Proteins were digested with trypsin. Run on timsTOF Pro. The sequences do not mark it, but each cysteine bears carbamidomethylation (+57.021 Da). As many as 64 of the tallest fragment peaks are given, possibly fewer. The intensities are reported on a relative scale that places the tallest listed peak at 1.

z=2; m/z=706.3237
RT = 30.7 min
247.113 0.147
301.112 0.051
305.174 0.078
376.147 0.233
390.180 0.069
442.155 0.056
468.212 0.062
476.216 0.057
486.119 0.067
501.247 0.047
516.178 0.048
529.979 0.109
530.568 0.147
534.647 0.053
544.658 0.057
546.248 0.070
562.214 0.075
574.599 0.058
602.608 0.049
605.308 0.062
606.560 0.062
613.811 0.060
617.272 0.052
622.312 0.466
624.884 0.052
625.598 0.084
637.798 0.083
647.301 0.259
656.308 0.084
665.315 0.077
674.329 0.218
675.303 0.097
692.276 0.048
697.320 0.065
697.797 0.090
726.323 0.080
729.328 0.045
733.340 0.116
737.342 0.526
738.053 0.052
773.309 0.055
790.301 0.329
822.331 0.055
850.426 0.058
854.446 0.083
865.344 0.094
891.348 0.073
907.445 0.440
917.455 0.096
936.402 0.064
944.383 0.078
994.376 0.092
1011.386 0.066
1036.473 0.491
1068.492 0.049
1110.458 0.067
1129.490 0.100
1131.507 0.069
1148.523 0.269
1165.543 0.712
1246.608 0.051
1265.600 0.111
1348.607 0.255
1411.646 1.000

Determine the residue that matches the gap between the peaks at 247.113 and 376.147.
Observed difference: 129.034. Matching residue: glutamate (E). Residue mass: 129.043.

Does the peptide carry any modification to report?
Yes. Mods: oxidation on M1.

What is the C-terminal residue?
Lysine (K).

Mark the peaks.
305.174,y3 +ASK
622.312,y6 +PGY
737.342,y7 +D
850.426,y8 +I
907.445,y9 +G
1036.473,y10 +E
1165.543,y11 +E
247.113,b2 +M[Oxidation]V
376.147,b3 +E
562.214,b5 +EG
675.303,b6 +I
944.383,b9 +DPG
1148.523,y11-NH3
1246.608,y12-H2O
726.323,b7-CH4SO
647.301,a6
697.320,precursor-H2O^2
697.797,precursor-NH3^2

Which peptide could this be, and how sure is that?
M[Oxidation]VEEGIDPGYASK, 0.99

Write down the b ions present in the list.
b2, b3, b5, b6 and b9.